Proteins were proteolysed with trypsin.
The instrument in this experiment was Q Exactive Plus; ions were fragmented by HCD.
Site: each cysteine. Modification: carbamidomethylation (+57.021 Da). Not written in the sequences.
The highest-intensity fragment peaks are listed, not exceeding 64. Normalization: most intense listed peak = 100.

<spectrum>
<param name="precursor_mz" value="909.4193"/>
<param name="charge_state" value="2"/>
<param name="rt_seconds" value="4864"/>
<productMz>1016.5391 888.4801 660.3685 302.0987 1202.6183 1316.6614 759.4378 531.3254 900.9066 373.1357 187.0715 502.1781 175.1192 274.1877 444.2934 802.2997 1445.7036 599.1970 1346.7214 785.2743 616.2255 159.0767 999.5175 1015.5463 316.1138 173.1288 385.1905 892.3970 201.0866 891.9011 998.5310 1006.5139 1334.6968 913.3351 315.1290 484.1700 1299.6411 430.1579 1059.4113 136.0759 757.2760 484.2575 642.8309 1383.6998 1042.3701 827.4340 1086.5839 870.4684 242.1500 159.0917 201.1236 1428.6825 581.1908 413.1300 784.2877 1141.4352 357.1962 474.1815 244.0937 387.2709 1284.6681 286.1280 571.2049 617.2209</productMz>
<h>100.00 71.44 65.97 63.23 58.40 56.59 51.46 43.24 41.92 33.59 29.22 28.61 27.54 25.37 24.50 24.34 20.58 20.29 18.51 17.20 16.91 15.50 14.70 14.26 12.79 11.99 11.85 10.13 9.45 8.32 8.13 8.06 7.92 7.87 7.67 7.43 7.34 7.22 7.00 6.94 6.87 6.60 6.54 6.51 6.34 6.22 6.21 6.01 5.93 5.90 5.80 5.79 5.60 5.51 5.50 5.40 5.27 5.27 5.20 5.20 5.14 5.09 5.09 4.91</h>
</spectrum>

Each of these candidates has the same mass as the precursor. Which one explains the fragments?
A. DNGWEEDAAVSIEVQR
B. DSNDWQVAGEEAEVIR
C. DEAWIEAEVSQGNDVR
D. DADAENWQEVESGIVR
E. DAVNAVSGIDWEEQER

Choice D (DADAENWQEVESGIVR).

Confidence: very high, 99%
Fragment matches: a2 at 159.0767, immonium W at 159.0917, y1 at 175.1192, b2 at 187.0715, int. AE at 201.0866, int. EN at 244.0937, y2 at 274.1877, b3 at 302.0987, int. AEN at 315.1290, int. DAE at 316.1138, b4 at 373.1357, y3 at 387.2709, int. DAEN at 430.1579, y4 at 444.2934, a5 at 474.1815, b5-H2O at 484.1700, b5 at 502.1781, y5 at 531.3254, b6-NH3 at 599.1970, b6 at 616.2255, y6 at 660.3685, y7 at 759.4378, b7-H2O at 784.2877, b7-NH3 at 785.2743, b7 at 802.2997, y8-H2O at 870.4684, y8 at 888.4801, parent-NH3^2 at 900.9066, b8-NH3 at 913.3351, y9-H2O at 998.5310, y9-NH3 at 999.5175, y9 at 1016.5391, b9-NH3 at 1042.3701, b9 at 1059.4113, b10-NH3 at 1141.4352, y10 at 1202.6183, y11-NH3 at 1299.6411, y11 at 1316.6614, y12-NH3 at 1428.6825, y12 at 1445.7036